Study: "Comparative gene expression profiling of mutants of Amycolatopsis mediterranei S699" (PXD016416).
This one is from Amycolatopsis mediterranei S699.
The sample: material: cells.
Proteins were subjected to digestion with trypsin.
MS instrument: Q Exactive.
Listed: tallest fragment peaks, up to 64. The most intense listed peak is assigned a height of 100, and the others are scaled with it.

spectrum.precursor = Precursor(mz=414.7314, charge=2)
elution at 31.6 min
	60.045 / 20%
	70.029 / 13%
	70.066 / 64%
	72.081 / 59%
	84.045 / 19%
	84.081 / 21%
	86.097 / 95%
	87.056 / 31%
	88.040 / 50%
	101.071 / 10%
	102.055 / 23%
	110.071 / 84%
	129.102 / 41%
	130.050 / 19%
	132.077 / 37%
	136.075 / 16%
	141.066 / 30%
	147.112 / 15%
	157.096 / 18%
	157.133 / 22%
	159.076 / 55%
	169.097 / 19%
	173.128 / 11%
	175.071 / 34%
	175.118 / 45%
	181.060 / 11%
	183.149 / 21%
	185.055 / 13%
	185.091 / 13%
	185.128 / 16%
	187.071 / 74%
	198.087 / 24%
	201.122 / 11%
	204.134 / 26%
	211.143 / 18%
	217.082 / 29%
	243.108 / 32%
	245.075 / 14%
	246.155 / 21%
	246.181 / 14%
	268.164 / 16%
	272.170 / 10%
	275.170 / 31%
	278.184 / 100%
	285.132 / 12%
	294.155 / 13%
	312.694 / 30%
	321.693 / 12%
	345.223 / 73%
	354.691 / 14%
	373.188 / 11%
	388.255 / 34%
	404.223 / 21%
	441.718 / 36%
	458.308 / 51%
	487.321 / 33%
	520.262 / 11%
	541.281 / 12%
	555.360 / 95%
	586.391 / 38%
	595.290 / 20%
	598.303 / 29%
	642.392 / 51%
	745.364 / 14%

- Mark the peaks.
  - y1, 175.118
- y2, 246.155
- y3, 345.223
- y4, 458.308
- y5, 555.360
- y5++, 278.184
- y6, 642.392
- b2, 187.071
- y6-H2O++, 312.694
- a2, 159.076
- internal SP-CO, 157.096
- internal PI-CO, 183.149
- internal SP, 185.091
- internal PI, 211.143
- internal ES, 217.082
- imm S, 60.045
- imm P, 70.066
- imm V, 72.081
- imm E-H2O, 84.045
- imm L/I, 86.097
- imm E, 102.055

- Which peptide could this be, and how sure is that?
  GESPIVAR
Match probability: 99%
Other contenders: none in contention

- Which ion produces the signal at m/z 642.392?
  The identity of the m/z 642.392 peak is y6: the last 6 residues (SPIVAR), charge 1+.

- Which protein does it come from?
  Condensation domain-containing protein involved in non-ribosomal peptide synthesis (RAM_31965, A0A9R0P1Z3), residues 26 to 33.